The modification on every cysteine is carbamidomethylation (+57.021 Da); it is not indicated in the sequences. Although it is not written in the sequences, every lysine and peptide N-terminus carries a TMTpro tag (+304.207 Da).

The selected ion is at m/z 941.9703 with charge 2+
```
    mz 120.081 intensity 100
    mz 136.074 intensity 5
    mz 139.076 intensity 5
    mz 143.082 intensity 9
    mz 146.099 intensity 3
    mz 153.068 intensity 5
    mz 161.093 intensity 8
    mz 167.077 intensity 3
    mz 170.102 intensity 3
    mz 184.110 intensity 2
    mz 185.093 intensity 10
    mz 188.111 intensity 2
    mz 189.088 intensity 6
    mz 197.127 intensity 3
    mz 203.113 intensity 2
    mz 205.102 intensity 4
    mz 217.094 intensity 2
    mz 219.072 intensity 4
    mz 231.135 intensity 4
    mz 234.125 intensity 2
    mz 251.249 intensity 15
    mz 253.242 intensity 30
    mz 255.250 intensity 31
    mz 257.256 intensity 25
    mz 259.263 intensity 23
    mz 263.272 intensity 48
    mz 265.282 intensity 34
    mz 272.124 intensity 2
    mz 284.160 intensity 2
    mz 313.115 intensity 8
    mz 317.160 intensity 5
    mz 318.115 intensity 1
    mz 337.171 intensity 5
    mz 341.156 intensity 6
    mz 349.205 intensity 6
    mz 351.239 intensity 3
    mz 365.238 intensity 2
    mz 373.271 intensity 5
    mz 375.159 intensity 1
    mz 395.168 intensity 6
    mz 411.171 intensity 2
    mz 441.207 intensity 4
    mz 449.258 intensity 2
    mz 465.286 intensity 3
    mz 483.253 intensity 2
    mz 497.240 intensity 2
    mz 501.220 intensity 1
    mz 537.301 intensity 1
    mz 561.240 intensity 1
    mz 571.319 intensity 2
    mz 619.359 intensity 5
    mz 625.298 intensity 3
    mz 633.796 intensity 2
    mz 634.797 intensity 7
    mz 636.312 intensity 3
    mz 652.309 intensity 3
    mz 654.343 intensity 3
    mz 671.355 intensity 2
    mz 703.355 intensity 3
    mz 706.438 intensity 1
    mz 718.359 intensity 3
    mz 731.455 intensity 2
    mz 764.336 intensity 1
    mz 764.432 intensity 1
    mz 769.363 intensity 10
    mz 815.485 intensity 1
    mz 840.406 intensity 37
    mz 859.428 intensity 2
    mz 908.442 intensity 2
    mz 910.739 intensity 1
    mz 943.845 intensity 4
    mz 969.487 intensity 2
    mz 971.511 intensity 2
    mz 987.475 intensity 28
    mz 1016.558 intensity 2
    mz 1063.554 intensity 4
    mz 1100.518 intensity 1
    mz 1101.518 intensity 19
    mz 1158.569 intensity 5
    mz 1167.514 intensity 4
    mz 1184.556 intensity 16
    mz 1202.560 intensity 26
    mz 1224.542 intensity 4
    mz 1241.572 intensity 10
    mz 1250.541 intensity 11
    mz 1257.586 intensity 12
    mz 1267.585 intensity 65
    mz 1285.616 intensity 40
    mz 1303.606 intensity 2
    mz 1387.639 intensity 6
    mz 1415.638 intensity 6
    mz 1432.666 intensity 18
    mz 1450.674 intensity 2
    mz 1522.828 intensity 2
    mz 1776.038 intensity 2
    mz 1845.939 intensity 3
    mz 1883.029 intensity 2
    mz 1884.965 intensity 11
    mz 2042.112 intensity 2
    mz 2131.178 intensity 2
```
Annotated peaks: b_3 at 654.343; b_4 at 769.363; b_5 at 840.406; b_6 at 987.475; b_7 at 1101.518; b_8 at 1202.560; b_9 at 1303.606; b_10 at 1450.674; b_8-H2O at 1184.556; b_9-H2O at 1285.616; b_10-H2O at 1432.666; F immonium at 120.081
Best hit: FSDDAFNTTFISTI
How sure: firm, 99%
Modified residues: only the fixed ones | Molecular formula: C80[13C]7H128N16[15N]2O28 | Theoretical neutral mass: 1881.9321 Da | Mass error: -3.2 ppm | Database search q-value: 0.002 | Neutral mass: 1881.926 Da | Termini: one end was not made by the enzyme

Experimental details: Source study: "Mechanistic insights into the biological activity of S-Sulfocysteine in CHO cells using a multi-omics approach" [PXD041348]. The analysed material came from Cricetulus griseus. The sample: run type: fraction series; strain: CHO-K1 GS; material: cells; extract: tryptic peptides, high pH reversed-phase fraction; fraction: fraction 3. Protease for the digest: trypsin. The mass spectrometer was timsTOF Pro.